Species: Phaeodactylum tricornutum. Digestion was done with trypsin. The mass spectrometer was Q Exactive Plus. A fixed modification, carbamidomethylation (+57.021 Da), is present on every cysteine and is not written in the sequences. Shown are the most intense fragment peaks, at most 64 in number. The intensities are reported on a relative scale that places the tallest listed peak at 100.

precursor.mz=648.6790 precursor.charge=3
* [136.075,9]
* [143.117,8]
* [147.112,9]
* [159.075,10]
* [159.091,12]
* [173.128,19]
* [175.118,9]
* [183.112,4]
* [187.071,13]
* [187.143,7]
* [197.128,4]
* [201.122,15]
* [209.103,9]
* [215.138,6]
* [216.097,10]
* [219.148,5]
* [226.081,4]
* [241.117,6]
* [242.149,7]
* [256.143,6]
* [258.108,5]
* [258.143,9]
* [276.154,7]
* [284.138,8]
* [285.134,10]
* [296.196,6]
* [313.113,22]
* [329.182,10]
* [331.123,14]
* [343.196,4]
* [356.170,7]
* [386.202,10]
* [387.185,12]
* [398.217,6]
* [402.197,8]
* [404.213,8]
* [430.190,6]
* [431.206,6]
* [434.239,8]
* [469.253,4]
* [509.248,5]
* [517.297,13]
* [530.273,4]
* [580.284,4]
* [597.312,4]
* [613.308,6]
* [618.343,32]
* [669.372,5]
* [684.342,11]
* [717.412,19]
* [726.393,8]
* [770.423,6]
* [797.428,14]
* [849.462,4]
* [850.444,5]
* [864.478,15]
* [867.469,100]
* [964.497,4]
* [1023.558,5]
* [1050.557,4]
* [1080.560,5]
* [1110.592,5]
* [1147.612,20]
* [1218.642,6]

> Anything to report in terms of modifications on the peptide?
No, none.

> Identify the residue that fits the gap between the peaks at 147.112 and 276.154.
A difference of 129.042 is observed; it matches glutamate (E), residue mass 129.043.

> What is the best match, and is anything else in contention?
LSQLFHAPWFVTLQEK [90%]

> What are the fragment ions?
147.112 [y1] | 159.091 [imm. W] | 173.128 [a2] | 183.112 [b2-18] | 201.122 [b2] | 258.143 [y2-18] | 276.154 [y2] | 329.182 [b3] | 343.196 [internal TLQ] | 356.170 [internal FHA] | 386.202 [y3-18] | 387.185 [y3-17] | 398.217 [internal LFH] | 404.213 [y3] | 431.206 [internal PWF] | 469.253 [internal LFHA] | 517.297 [y4] | 530.273 [internal PWFV] | 618.343 [y5] | 717.412 [y6] | 726.393 [b6] | 797.428 [b7] | 864.478 [y7] | 1050.557 [y8] | 1080.560 [b9] | 1147.612 [y9] | 1218.642 [y10]

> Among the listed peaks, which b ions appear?
b2, b3, b6, b7 and b9.

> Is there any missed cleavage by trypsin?
The peptide contains none.

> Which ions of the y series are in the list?
y1, y2, y3, y4, y5, y6, y7, y8, y9 and y10.